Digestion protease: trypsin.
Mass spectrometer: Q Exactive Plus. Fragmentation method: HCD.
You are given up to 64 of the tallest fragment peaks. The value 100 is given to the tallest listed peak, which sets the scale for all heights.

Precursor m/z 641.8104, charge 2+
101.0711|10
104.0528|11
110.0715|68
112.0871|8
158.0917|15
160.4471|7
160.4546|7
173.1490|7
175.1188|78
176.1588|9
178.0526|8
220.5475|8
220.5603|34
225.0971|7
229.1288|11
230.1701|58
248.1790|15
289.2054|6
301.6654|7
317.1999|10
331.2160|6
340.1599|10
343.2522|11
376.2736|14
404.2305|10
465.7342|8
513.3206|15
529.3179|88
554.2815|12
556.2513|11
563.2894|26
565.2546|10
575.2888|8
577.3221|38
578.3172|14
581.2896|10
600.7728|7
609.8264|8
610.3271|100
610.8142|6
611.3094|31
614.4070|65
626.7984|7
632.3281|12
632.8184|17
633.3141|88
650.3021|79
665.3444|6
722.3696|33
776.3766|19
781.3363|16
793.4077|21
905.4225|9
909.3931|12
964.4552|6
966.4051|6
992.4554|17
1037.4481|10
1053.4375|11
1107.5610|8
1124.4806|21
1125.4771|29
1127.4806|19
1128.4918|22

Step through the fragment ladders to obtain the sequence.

The precursor at m/z 641.8104 with charge 2+ has a neutral mass of 1281.606 Da.

For the y series, read from the C-terminus and start from water plus a proton (19.018):
y1 175.1188: +156.1010 = R
y(n) 633.3141: +458.1953 = a gap that this step does not resolve
y(n) 966.4051: +333.0910 = a gap that this step does not resolve
MH+ exceeds the last y ion by 316.21, corresponding to S with the terminal +229.16

b fragments, read from the N-terminus, starting with one proton (1.007):
b1 317.1999: +316.1926 = S with the terminal +229.16
b2 404.2305: +87.0306 = S
b4 650.3021: +246.0716 = possibly D + M
b5 781.3363: +131.0342 = M
b6 909.3931: +128.0568 = Q
b7 1037.4481: +128.0550 = Q
From the final b ion to the full peptide (MH+, water subtracted): 227.15 = possibly A + R

From b 1037.4481, y 175.1188 and the neutral mass: 71.05 = A

Combined: [+229.1629]-SS[246.0716]MQQAR. These steps give only the mass of each gap.

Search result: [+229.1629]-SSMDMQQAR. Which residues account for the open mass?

The gap of 246.0716 is MD, calculated 246.067.
Calculated mass 1281.601 Da; observed 1281.606 Da.

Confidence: high, 99%
Identified fragments:
mz,ion
101.0711,Imm-Q
104.0528,Imm-M
112.0871,Imm-R-17
158.0917,y1-17
175.1188,y1
229.1288,y2-17
230.1701,cleaved tag
289.2054,a1
317.1999,b1
404.2305,b2
633.3141,y5
650.3021,b4
781.3363,b5
909.3931,b6
966.4051,y8
1037.4481,b7